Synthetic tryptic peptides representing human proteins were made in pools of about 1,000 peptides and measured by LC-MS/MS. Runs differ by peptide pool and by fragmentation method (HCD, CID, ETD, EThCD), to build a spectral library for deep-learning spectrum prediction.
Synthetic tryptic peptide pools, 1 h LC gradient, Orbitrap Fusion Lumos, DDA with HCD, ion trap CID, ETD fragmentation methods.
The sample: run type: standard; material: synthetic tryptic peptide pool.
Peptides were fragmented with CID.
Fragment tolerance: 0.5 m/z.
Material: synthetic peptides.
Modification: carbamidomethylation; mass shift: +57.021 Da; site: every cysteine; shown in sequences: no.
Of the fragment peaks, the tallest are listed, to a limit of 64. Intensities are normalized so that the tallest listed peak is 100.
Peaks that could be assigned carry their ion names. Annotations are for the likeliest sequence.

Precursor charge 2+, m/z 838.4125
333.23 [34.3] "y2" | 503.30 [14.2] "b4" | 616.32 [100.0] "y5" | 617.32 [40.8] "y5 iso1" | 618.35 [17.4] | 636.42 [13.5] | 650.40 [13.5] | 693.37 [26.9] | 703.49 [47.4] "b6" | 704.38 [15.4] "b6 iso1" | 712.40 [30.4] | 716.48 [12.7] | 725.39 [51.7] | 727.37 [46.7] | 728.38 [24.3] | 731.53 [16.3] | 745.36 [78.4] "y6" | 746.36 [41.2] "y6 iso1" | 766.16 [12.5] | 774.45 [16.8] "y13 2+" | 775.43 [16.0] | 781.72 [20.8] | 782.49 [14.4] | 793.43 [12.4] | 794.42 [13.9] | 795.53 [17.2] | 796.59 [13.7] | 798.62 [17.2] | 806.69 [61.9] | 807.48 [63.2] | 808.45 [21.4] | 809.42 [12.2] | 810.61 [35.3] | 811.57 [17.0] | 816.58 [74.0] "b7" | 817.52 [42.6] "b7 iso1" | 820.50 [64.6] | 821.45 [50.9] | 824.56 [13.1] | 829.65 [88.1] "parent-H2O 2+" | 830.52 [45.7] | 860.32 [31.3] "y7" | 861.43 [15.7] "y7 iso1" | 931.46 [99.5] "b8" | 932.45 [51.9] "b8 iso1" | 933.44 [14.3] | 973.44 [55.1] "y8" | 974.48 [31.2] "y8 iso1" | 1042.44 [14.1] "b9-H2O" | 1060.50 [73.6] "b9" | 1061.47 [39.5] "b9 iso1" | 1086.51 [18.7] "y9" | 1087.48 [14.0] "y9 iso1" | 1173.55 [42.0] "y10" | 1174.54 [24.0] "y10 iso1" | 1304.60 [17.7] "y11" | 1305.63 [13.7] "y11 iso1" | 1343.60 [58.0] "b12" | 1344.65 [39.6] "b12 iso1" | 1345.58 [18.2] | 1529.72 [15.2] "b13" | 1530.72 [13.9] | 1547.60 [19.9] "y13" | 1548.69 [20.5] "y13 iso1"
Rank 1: KGWMSILDEPGEWK
How sure: 0.99
Elemental formula: C77H114N18O22S
Calculated monoisotopic mass: 1674.8076 Da
Mass error: +1.7 ppm
Share of listed intensity explained: 61%
Residues the ladder does not order: G2-W3, P10-E12